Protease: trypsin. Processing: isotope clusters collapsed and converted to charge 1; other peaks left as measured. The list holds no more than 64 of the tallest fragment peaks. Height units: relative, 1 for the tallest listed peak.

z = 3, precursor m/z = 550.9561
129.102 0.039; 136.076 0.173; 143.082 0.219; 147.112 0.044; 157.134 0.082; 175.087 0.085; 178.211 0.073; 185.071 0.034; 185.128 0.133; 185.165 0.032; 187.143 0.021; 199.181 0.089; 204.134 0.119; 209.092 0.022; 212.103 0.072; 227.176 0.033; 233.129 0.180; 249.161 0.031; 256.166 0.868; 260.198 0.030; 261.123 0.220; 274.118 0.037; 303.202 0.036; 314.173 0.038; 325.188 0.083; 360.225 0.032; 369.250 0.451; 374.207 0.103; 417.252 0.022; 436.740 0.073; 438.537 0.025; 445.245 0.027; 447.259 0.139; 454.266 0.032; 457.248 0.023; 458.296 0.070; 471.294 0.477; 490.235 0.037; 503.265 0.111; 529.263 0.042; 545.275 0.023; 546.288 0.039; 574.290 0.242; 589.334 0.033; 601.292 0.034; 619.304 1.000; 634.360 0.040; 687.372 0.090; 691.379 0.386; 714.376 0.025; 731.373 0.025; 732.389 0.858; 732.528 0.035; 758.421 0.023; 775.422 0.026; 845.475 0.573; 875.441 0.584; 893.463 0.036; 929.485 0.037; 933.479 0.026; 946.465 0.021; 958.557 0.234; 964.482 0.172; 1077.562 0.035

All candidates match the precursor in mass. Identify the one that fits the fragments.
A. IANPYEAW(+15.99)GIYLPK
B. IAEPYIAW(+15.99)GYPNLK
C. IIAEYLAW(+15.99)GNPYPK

Candidate B, IAEPYIAW(+15.99)GYPNLK. Matched b and y ions by option: 2 for A, 13 for B and 2 for C.

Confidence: 90%
Peak labels:
y(4): 471.294
y(6): 691.379
b(5): 574.290
Imm-Y: 136.076
y(8): 964.482
b(2): 185.128
PYI internal: 374.207
b(6): 687.372
PNL internal: 325.188
a(2): 157.134
y(1): 147.112
y(5): 634.360
y(1)-H2O: 129.102
b(3): 314.173
y(7): 893.463
y(9): 1077.562
y(4)-NH3: 454.266
y(2): 260.198
PYIA internal: 445.245
precursor-NH3^3+: 545.275
b(7): 758.421